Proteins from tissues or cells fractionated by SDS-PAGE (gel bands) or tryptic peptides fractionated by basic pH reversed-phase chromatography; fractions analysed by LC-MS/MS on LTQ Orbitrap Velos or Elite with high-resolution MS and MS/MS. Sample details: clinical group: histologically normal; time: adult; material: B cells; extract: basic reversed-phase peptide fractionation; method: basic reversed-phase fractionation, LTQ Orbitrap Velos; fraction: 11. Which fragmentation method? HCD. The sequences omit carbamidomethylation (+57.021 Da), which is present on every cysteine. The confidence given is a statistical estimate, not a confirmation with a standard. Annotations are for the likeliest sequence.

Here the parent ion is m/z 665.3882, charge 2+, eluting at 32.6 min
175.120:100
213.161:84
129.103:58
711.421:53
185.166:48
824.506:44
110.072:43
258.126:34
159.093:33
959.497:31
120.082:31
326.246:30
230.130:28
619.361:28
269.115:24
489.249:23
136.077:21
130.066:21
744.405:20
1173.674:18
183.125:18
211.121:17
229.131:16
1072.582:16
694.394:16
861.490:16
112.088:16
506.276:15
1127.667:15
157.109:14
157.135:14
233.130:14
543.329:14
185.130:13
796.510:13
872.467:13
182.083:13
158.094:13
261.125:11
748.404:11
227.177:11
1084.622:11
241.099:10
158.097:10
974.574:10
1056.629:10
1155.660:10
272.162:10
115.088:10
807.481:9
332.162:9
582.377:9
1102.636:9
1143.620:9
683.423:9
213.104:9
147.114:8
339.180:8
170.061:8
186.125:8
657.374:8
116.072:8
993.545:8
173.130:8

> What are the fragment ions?
175.120  y1 +R
506.276  y4 +PYA
619.361  y5 +L
748.404  y6 +E
861.490  y7 +L
974.574  y8 +L
1102.636  y9 +Q
1173.674  y10 +A
582.377  b5
711.421  b6 +E
824.506  b7 +L
1084.622  b9 +PY
1155.660  b10 +A
157.109  y1-H2O
158.094  y1-NH3
229.131  y2-NH3
489.249  y4-NH3
211.121  b2-NH3
339.180  b3-NH3
694.394  b6-NH3
807.481  b7-NH3
683.423  a6
796.510  a7
1056.629  a9
1127.667  a10
332.162  PYA internal
112.088  imm R-NH3
136.077  imm Y

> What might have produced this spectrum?
RAQLLELPYAR 0.99

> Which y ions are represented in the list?
y1, y4, y5, y6, y7, y8, y9 and y10.

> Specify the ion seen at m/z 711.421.
m/z 711.421 = b6; the first 6 residues (RAQLLE), charge 1+.

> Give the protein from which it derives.
Serpin B9 (SERPINB9, P50453), residues 213 to 223.

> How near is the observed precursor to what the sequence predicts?
The calculated m/z is 665.3855, so the error is +4.0 ppm.